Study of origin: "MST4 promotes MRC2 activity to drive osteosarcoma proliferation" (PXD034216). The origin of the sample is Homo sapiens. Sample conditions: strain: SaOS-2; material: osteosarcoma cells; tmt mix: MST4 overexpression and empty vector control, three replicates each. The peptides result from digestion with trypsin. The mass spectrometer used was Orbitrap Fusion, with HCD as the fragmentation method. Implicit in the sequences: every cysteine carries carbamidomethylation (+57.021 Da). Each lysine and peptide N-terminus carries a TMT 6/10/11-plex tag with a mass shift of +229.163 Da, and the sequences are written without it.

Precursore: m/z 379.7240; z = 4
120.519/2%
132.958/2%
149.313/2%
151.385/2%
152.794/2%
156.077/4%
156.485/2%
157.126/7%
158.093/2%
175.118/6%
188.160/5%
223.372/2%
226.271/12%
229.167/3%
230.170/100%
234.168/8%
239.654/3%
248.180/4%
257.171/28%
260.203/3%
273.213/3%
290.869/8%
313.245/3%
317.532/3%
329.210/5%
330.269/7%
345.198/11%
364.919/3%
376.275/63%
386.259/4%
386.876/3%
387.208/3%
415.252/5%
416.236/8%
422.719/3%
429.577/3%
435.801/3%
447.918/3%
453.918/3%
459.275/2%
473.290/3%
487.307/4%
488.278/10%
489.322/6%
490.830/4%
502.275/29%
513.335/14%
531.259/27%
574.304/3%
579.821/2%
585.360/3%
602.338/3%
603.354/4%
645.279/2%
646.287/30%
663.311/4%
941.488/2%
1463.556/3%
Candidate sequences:
- DADDKHK	99%
Modifications: only the fixed ones
Theoretical neutral mass: 1514.8661 Da
Mass error: +0.5 ppm
Share of listed intensity explained: 66%
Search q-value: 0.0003
Source protein: DNA repair protein complementing XP-A cells (XPA, P23025)
Species: Homo sapiens
Residues whose order the peaks leave open: none
Ions assigned:
230.17: intact tag
257.17: y2++
290.87: y3+++
329.21: y4+++
345.20: b1+
376.28: y1+
416.24: b2+
435.80: y3++
473.29: DK internal
502.28: b5++
513.34: y2+
531.26: b3+
646.29: b4+